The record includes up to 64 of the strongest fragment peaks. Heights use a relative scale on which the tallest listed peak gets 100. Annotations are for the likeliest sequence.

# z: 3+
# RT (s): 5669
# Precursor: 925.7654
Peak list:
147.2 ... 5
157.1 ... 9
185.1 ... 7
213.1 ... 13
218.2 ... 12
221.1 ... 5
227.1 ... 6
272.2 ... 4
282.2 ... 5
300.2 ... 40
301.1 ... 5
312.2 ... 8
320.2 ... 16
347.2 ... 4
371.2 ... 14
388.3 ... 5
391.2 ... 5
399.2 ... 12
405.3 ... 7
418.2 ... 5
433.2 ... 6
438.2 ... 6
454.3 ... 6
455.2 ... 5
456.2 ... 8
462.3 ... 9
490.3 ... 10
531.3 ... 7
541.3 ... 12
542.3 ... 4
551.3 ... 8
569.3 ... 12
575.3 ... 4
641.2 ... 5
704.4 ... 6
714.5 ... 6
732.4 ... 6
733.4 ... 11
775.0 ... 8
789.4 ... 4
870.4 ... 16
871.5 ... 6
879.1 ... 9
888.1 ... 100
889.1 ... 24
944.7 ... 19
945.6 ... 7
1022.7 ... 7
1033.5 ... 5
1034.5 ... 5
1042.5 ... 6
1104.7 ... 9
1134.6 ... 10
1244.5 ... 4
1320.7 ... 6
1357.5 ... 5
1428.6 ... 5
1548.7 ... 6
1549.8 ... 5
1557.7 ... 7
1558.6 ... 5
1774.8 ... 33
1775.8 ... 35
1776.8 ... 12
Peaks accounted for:
888.1  y15^2
300.2  b3
1775.8  y15 iso1
1774.8  y15
944.7  y16^2 or b17-H2O^2
870.4  y8
371.2  a4
218.2  y2
541.3  a6
569.3  b6
399.2  b4
733.4  y7
1134.6  y10
879.1  y15-H2O^2
157.1  a2
456.2  b5
775.0  y13^2
551.3  b6-H2O
1022.7  y18^2
531.3  y5
185.1  b2
871.5  y8 iso1
438.2  b5-H2O
704.4  a7
732.4  b7
1548.7  y13
1320.7  y12
282.2  b3-H2O
1549.8  y13 iso1
147.2  y1
418.2  y4
1033.5  y9
272.2  a3
789.4  b8
347.2  y3
Matches:
#1 SPDVGLYGVIPEC(+125.05)GETYHSDLAEAK, 0.99
PTMs: N-ethylmaleimide on C13
Chemical formula: C122H183N29O43S
Monoisotopic mass: 2774.2745 Da
Precursor mass error: -0.1 ppm
Explained intensity: 68%
Cleavages seen: 19 of 24
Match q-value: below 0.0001
Species: Homo sapiens
Measured neutral mass: 2774.274 Da
Residues the ladder does not order: S1-P2, V9-I10, P11-E12, G14-E15, S19-D20

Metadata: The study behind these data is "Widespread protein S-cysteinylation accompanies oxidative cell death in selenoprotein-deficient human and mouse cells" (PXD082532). The study's record names Homo sapiens and Mus musculus. Sample conditions: extract: in-gel tryptic digest. Digestion of the proteins employed trypsin. The mass spectrometer used was Orbitrap Fusion Lumos, with HCD as the fragmentation method. Fragments were measured at unit resolution, so match them within 0.5 m/z.